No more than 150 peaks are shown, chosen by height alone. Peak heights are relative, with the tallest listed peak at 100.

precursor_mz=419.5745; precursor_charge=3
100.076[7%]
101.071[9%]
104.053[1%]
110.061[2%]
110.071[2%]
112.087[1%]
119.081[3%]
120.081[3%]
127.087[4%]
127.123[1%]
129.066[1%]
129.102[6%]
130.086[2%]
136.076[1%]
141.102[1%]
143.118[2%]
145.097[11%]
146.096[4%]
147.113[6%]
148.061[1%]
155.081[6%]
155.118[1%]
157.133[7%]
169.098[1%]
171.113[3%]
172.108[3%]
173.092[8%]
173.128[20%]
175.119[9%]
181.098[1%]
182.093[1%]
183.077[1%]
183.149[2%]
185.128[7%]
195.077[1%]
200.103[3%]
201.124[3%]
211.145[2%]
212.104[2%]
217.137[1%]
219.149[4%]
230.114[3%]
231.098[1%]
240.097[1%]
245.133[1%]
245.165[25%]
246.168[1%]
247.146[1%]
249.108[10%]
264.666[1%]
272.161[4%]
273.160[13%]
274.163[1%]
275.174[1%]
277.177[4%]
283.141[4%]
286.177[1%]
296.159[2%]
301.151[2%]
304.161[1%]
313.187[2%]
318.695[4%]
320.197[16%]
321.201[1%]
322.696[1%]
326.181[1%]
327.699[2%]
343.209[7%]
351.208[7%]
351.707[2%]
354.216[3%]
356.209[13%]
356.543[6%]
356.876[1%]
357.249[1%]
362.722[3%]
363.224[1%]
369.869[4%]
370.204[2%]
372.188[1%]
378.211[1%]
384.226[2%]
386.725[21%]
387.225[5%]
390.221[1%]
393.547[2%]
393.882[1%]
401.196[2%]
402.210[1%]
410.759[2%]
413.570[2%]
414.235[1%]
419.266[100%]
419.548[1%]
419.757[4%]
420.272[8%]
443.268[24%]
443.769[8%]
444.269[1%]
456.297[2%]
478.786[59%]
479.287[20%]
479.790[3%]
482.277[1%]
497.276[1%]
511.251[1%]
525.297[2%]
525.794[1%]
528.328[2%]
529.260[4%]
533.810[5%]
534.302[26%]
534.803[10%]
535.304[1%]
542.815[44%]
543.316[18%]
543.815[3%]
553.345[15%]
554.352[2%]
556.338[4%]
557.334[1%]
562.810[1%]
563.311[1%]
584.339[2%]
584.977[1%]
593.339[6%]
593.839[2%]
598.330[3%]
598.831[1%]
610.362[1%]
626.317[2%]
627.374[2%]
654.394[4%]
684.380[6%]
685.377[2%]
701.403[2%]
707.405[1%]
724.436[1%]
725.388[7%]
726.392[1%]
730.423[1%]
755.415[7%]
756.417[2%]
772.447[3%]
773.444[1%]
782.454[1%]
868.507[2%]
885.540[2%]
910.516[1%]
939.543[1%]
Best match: ATQALAGALRER
ID confidence: confident
Mass error: +1.6 ppm | Intensity explained: 47% | Backbone bonds with an ion: 9 of 11 | Protein: Beta-lactamase domain protein (Amuc_0238, B2UMD2) | Location: 441-452 | Taxon: Akkermansia muciniphila | Observed mass: 1255.702 Da | Stretches of unproven order: A8-R10
Annotated peaks: 175.119 -> y1, 304.161 -> y2, 322.696 -> y5^2+, 701.403 -> y6, 351.208 -> y6^2+, 772.447 -> y7, 386.725 -> y7^2+, 443.268 -> y8^2+, 478.786 -> y9^2+, 542.815 -> y10^2+, 593.339 -> y11^2+, 173.092 -> b2, 301.151 -> b3, 372.188 -> b4, 755.415 -> y7-NH3, 378.211 -> y7-NH3^2+, 868.507 -> y8-NH3, 939.543 -> y9-NH3, 533.810 -> y10-H2O^2+, 534.302 -> y10-NH3^2+, 584.339 -> y11-H2O^2+, 155.081 -> b2-H2O, 283.141 -> b3-H2O, 145.097 -> a2, 413.570 -> precursor-H2O^3+, 129.066 -> internal AG, 157.133 -> internal AL-CO, 172.108 -> internal QA-CO, 185.128 -> internal AL, 200.103 -> internal QA, 212.104 -> internal TQ-H2O, 230.114 -> internal TQ, 313.187 -> internal QAL, 384.226 -> internal QALA, 414.235 -> internal TQAL, 101.071 -> immonium Q, 112.087 -> immonium R-NH3, 351.707 -> y6^2+ isotope, 387.225 -> y7^2+ isotope, 443.769 -> y8^2+ isotope, 444.269 -> y8^2+ 2nd isotope, 479.287 -> y9^2+ isotope, 479.790 -> y9^2+ 2nd isotope, 534.803 -> y10-NH3^2+ isotope, 535.304 -> y10-NH3^2+ 2nd isotope, 543.316 -> y10^2+ isotope, 543.815 -> y10^2+ 2nd isotope, 593.839 -> y11^2+ isotope, 756.417 -> y7-NH3 isotope, 773.444 -> y7 isotope

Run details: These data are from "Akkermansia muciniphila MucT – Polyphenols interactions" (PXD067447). The sample was taken from Akkermansia muciniphila ATCC BAA-835. The sample: strain: MucT (ATCC BAA-835); material: cells; medium: basal medium; treatment: vehicle control; time: 12 h. Proteins were proteolysed with trypsin. Data were collected with HCD fragmentation on Orbitrap Exploris 480.